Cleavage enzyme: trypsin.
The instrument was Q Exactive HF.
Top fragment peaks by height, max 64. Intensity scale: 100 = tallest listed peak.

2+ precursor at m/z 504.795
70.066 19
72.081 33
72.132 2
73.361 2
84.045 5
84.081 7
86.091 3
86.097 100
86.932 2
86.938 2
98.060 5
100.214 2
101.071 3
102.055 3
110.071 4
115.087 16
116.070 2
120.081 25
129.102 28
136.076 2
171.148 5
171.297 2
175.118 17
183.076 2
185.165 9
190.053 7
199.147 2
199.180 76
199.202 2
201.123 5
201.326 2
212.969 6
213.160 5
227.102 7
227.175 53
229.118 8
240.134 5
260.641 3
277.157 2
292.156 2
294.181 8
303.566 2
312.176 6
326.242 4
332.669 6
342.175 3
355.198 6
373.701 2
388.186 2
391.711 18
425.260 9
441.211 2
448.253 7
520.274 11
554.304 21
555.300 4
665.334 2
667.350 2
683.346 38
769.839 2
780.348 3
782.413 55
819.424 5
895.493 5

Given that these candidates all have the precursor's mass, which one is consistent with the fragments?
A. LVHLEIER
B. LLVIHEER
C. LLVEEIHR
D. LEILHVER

C, peptide LLVEEIHR.

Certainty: 0.99
Ions assigned: 72.081 [imm. V] | 84.045 [imm. E-H2O] | 86.097 [imm. L/I] | 102.055 [imm. E] | 110.071 [imm. H] | 175.118 [y1] | 185.165 [int(LV-CO)] | 199.180 [a2] | 201.123 [int(VE-CO)] | 213.160 [int(LV)] | 227.175 [b2] | 229.118 [int(VE)] | 312.176 [y2] | 326.242 [b3] | 342.175 [y5^2+] | 391.711 [y6^2+] | 425.260 [y3] | 448.253 [y7^2+] | 554.304 [y4] | 665.334 [y5-H2O] | 683.346 [y5] | 782.413 [y6] | 895.493 [y7]